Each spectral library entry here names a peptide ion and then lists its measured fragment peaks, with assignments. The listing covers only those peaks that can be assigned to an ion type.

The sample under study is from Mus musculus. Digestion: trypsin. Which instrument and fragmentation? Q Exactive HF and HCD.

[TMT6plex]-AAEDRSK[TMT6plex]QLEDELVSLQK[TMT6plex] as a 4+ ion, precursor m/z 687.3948
102.055	11	E immonium
230.170	100	cleaved tag
376.276	75	y1+
487.308	15	y2-NH3+
501.287	13	b3+
504.334	38	y2+
567.977	46	b11+++
610.992	30	b12+++
616.314	73	b4+
617.418	13	y3+
704.450	37	y4+
803.519	10	y5+
851.462	31	b11++
915.983	28	b12++
972.524	10	b13++
1216.714	30	b7+
Estimated confidence: confident

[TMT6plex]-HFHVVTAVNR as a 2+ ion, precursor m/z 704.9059
110.072	21	H immonium
112.087	11	R-NH3 immonium
175.119	38	y1+
230.170	100	cleaved tag
339.234	22	a1+
367.229	46	b1+
384.203	13	internal FHV
466.768	10	b6-H2O++
486.302	9	a2+
514.297	14	b2+
623.360	9	a3+
651.356	19	b3+
659.383	12	y6+
750.423	12	b4+
758.453	16	y7+
895.510	35	y8+
1042.578	35	y9+
Estimated confidence: confident

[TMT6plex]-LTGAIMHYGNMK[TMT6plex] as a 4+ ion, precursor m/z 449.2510
104.053	28	M immonium
110.072	100	H immonium
136.076	11	Y immonium
230.170	49	cleaved tag
241.112	9	internal MH-CO
269.106	28	internal MH
273.134	9	internal HY-CO
301.129	11	internal HY
315.259	12	a1+
343.254	22	b1+
376.275	88	y1+
382.190	7	internal IMH
426.291	7	b2-H2O+
432.170	5	internal MHY
444.302	13	b2+
472.194	4	internal HYGN
473.328	5	a3+
477.275	8	b7++
481.241	4	y6-NH3++
483.312	6	b3-H2O+
501.323	43	b3+
507.316	11	y2+
544.365	16	a4+
572.360	48	b4+
657.450	5	a5+
661.354	13	y4-NH3+
678.381	13	y4+
685.444	39	b5+
816.485	40	b6+
824.417	19	y5-NH3+
841.444	12	y5+
Estimated confidence: confident

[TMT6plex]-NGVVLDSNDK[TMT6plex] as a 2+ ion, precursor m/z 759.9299
230.170	100	cleaved tag
344.213	7	b1+
376.276	43	y1+
401.235	14	b2+
472.308	8	a3+
500.303	21	b3+
599.371	8	b4+
692.378	15	y4+
807.402	7	y5+
827.482	9	b6+
1143.580	7	b9+
Estimated confidence: confident

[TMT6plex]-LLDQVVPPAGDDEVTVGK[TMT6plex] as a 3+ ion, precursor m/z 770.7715
169.097	7	internal PA
195.113	7	internal PP
201.123	6	internal VT
230.170	38	cleaved tag
266.150	9	internal PPA
315.259	7	a1+
341.145	12	internal PAGD
343.254	19	b1+
376.276	21	y1+
433.297	89	y2+
438.198	13	internal PPAGD
456.172	11	internal PAGDD
456.338	13	b2+
532.365	29	y3+
553.225	26	internal PPAGDD
571.365	62	b3+
585.215	6	internal PAGDDE
633.413	55	y4+
671.429	12	a4+
699.424	100	b4+
707.375	18	y12++
732.482	14	y5+
798.492	89	b5+
861.524	8	y6+
869.566	8	a6+
897.560	55	b6+
976.550	5	y7+
1148.601	6	y9+
Estimated confidence: confident

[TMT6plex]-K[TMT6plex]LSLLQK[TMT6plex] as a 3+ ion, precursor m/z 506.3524
230.170	100	cleaved tag
294.218	14	b1++
350.759	9	b2++
376.275	47	y1+
394.276	33	b3++
450.817	19	b4++
487.308	12	y2-NH3+
504.334	32	y2+
571.388	7	b6++
587.428	11	b1+
617.418	23	y3+
730.503	9	y4+
787.544	8	b3+
817.534	14	y5+
900.628	9	b4+
930.617	12	y6+
1013.712	7	b5+
Estimated confidence: confident